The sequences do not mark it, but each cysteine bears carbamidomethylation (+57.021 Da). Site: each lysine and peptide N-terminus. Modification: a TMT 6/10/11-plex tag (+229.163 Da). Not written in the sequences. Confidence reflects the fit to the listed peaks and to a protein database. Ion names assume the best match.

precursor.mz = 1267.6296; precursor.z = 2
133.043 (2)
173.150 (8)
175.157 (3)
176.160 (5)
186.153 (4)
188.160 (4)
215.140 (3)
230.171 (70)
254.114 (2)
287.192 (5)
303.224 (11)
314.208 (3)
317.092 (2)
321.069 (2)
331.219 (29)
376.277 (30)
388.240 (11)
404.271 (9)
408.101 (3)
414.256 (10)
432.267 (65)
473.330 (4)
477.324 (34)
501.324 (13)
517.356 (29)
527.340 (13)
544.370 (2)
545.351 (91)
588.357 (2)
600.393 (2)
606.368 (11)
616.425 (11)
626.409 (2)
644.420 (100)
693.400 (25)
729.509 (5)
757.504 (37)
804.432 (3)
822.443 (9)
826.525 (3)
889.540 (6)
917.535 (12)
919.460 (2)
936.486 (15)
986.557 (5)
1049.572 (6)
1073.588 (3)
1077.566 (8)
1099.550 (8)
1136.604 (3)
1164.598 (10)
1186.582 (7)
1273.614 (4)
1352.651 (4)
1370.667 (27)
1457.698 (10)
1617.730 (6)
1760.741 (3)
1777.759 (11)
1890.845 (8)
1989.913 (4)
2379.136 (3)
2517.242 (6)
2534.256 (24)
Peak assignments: imm C(cam) 133.04; internal TI 215.14; tag ion 230.17; a1+ 303.22; internal TIV 314.21; internal CC 321.07; b1+ 331.22; y1+ 376.28; a2+ 404.27; internal CCS 408.10; b2-H2O+ 414.26; b2+ 432.27; y2+ 477.32; a3+ 517.36; b3-H2O+ 527.34; b3+ 545.35; y3-H2O+ 588.36; y3+ 606.37; a4+ 616.43; b4-H2O+ 626.41; b4+ 644.42; y4+ 693.40; a5+ 729.51; b5+ 757.50; y5-H2O+ 804.43; y5+ 822.44; a6+ 889.54; b6+ 917.54; y6-NH3+ 919.46; y6+ 936.49; a7+ 1049.57; b7+ 1077.57; y7+ 1099.55; a8+ 1136.60; b8+ 1164.60; y8+ 1186.58; y9+ 1273.61; y10-H2O+ 1352.65; y10+ 1370.67; y11+ 1457.70; y12+ 1617.73; y13-NH3+ 1760.74; y13+ 1777.76; y14+ 1890.85; y15+ 1989.91; parent+ 2534.26
Top candidate: TTIVICCSPSSYNESETK
Est. probability: 0.99
Modifications: only the fixed ones
Formula: C101[13C]8H178N24[15N]2O38S2
Theoretical neutral mass: 2533.2446 Da
Error: +0.0 ppm
Protein match: Kinesin-1 heavy chain (KIF5B, P33176)
Observed mass: 2533.245 Da
Order not shown by the fragments: none

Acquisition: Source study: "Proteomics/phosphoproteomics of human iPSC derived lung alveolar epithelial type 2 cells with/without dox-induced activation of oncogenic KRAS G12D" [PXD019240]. The sample analysed here came from Homo sapiens. Sample conditions: strain: iPSC line with NKX2-1 GFP and SFTPC tdTomato reporters; material: iPSC-derived alveolar epithelial type 2 cells; genotype: doxycycline-inducible KRAS G12D in AAVS1; extract: whole proteome; tmt mix: doxycycline vs vehicle. enzyme=trypsin. Measured on Q Exactive HF-X. Where isotope peaks gave a fragment's charge, it was converted to its singly charged m/z.